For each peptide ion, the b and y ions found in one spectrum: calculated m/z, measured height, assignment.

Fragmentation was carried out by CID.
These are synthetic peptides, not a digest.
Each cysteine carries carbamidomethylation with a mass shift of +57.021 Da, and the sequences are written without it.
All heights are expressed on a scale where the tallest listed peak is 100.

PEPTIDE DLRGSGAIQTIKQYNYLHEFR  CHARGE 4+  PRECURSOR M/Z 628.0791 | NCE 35
* 175.12 [1] (y1)
* 193.11 [1] (b3²⁺)
* 226.12 [1] (y3²⁺)
* 229.12 [1] (b2)
* 265.14 [1] (b5²⁺)
* 294.65 [22] (y4²⁺)
* 322.19 [29] (y2)
* 329.17 [2] (b7²⁺)
* 351.19 [7] (y5²⁺)
* 381.19 [1] (y8³⁺)
* 385.22 [6] (b3)
* 385.71 [6] (b8²⁺)
* 414.24 [1] (b12³⁺)
* 432.72 [6] (y6²⁺)
* 442.24 [2] (b4)
* 449.74 [4] (b9²⁺)
* 451.23 [24] (y3)
* 456.92 [2] (b13³⁺)
* 466.57 [2] (y10³⁺)
* 489.74 [4] (y7²⁺)
* 500.26 [7] (b10²⁺)
* 504.26 [4] (y11³⁺)
* 511.28 [1] (b14³⁺)
* 529.27 [4] (b5)
* 537.95 [11] (y12³⁺)
* 556.81 [4] (b11²⁺)
* 571.27 [18] (y8²⁺)
* 580.63 [10] (y13³⁺)
* 586.29 [6] (b6)
* 588.29 [100] (y4)
* 603.65 [7] (b16³⁺)
* 618.33 [7] (y14³⁺)
* 635.30 [4] (y9²⁺)
* 641.34 [3] (b17³⁺)
* 657.33 [46] (b7)
* 684.88 [12] (b13²⁺)
* 687.03 [16] (b18³⁺)
* 690.03 [4] (y17³⁺)
* 699.35 [44] (y10²⁺)
* 701.37 [28] (y5)
* 709.03 [9] (y18³⁺)
* 755.89 [31] (y11²⁺)
* 761.07 [4] (y19³⁺)
* 766.41 [17] (b14²⁺)
* 770.42 [42] (b8)
* 779.07 [2] (b20³⁺)
* 806.42 [54] (y12²⁺)
* 823.44 [42] (b15²⁺)
* 864.44 [10] (y6)
* 870.45 [19] (y13²⁺)
* 898.47 [13] (b9)
* 904.97 [22] (b16²⁺)
* 926.99 [3] (y14²⁺)
* 961.51 [10] (b17²⁺)
* 962.51 [3] (y15²⁺)
* 978.48 [5] (y7)
* 999.52 [7] (b10)
* 1034.53 [1] (y17²⁺)
* 1094.56 [2] (b19²⁺)
* 1112.61 [19] (b11)
* 1141.10 [1] (y19²⁺)
* 1141.54 [5] (y8)
* 1197.64 [1] (y20²⁺)
* 1240.70 [1] (b12)

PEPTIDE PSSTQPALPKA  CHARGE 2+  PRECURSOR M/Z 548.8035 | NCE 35
* 185.09 [8] (b2)
* 218.15 [8] (y2)
* 250.17 [1] (y5²⁺)
* 272.12 [4] (b3)
* 315.20 [100] (y3)
* 362.72 [1] (y7²⁺)
* 373.17 [4] (b4)
* 413.25 [1] (y8²⁺)
* 428.29 [14] (y4)
* 499.32 [5] (y5)
* 500.28 [1] (y10²⁺)
* 501.23 [41] (b5)
* 504.28 [12] (b10²⁺)
* 596.38 [98] (y6)
* 598.28 [5] (b6)
* 669.32 [8] (b7)
* 724.44 [9] (y7)
* 782.40 [83] (b8)
* 825.48 [12] (y8)
* 879.46 [5] (b9)
* 912.51 [38] (y9)
* 999.55 [18] (y10)
* 1007.55 [1] (b10)

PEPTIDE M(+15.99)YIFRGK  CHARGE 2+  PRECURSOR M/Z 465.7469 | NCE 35
* 147.11 [2] (y1)
* 204.13 [4] (y2)
* 254.16 [1] (y4²⁺)
* 311.11 [33] (b2)
* 360.24 [21] (y3)
* 364.18 [5] (b5²⁺)
* 392.23 [4] (y6²⁺)
* 392.69 [4] (b6²⁺)
* 424.19 [65] (b3)
* 507.30 [82] (y4)
* 571.26 [2] (b4)
* 620.39 [100] (y5)
* 727.36 [8] (b5)
* 783.45 [10] (y6)
* 784.38 [18] (b6)